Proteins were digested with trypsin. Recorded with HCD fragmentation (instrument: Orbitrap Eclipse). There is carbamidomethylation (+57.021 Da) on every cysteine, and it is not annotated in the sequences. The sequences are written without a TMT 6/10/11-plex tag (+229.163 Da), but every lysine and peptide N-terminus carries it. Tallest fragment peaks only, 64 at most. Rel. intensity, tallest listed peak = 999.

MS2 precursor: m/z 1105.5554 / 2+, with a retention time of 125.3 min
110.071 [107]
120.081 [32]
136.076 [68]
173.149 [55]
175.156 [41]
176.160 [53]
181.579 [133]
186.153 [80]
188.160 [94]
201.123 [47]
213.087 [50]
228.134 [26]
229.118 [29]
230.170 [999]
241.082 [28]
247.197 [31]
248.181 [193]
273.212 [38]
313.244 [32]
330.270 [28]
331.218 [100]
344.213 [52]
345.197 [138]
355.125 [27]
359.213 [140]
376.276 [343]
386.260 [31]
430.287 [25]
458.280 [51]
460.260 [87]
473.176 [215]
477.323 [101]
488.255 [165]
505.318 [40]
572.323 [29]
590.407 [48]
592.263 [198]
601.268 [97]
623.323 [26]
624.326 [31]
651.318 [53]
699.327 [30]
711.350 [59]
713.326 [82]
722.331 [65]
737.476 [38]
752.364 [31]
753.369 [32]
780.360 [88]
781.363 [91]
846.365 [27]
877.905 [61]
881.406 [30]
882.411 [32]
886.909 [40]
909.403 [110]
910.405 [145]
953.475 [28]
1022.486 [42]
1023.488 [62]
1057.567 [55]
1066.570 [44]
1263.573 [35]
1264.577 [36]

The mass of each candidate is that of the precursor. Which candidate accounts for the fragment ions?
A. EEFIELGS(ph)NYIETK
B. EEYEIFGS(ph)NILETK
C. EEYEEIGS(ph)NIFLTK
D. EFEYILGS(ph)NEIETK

Best fit: C
Count of matched b and y ions: 4 for A, 6 for B, 10 for C and 3 for D.

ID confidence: 99%
Interpreted peaks: 376.276 -> y1; 477.323 -> y2; 590.407 -> y3; 737.476 -> y4; 359.213 -> b1; 488.255 -> b2; 651.318 -> b3; 780.360 -> b4; 909.403 -> b5; 1022.486 -> b6; 331.218 -> a1; 460.260 -> a2; 623.323 -> a3; 752.364 -> a4; 881.406 -> a5; 120.081 -> Imm-F; 136.076 -> Imm-Y; 230.170 -> cleaved tag; 882.411 -> a5 isotope